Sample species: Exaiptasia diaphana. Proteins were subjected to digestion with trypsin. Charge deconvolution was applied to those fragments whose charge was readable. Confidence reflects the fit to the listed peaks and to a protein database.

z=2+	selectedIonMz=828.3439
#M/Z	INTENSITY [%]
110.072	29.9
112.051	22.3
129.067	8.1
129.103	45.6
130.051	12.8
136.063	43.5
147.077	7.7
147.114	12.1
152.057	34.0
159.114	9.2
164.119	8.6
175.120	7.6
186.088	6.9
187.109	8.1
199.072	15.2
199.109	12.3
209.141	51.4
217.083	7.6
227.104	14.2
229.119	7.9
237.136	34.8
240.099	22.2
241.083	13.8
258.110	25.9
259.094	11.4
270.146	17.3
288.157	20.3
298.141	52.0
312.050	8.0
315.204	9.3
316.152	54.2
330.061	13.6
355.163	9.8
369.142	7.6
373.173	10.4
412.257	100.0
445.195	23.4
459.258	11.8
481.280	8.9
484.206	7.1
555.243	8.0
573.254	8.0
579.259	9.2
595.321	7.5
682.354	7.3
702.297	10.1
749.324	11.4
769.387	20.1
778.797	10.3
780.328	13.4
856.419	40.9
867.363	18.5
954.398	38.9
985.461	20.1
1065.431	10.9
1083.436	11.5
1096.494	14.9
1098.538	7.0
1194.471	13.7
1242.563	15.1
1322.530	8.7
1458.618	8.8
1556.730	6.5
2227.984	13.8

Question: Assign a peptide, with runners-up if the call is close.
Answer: [+42.0106]-SSVEQESSSNS[+79.9663]PPAK (99%)

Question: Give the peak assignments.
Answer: 129.103 -> y1-H2O+ | 130.051 -> b1+ | 147.114 -> y1+ | 159.114 -> internal SV-CO | 187.109 -> internal SV | 199.072 -> b2-H2O+ | 217.083 -> b2+ | 229.119 -> internal VE | 240.099 -> internal EQ-H2O | 258.110 -> internal EQ | 288.157 -> a3+ | 298.141 -> b3-H2O+ | 315.204 -> y3+ | 316.152 -> b3+ | 412.257 -> y4+ | 445.195 -> b4+ | 481.280 -> y5-H3PO4+ | 555.243 -> b5-H2O+ | 573.254 -> b5+ | 579.259 -> y5+ | 595.321 -> y6-H3PO4+ | 682.354 -> y7-H3PO4+ | 702.297 -> b6+ | 769.387 -> y8-H3PO4+ | 780.328 -> y7+ | 856.419 -> y9-H3PO4+ | 867.363 -> y8+ | 954.398 -> y9+ | 985.461 -> y10-H3PO4+ | 1065.431 -> y10-H2O+ | 1083.436 -> y10+ | 1194.471 -> y11-NH3+ | 1242.563 -> y12-H3PO4+ | 1322.530 -> y12-H2O+

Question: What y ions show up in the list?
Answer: y1, y3, y4, y5, y7, y8, y9 and y10.

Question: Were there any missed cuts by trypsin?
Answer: None.

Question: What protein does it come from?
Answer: E1 ubiquitin-activating enzyme (A0A913XYA1), residues 2 to 16.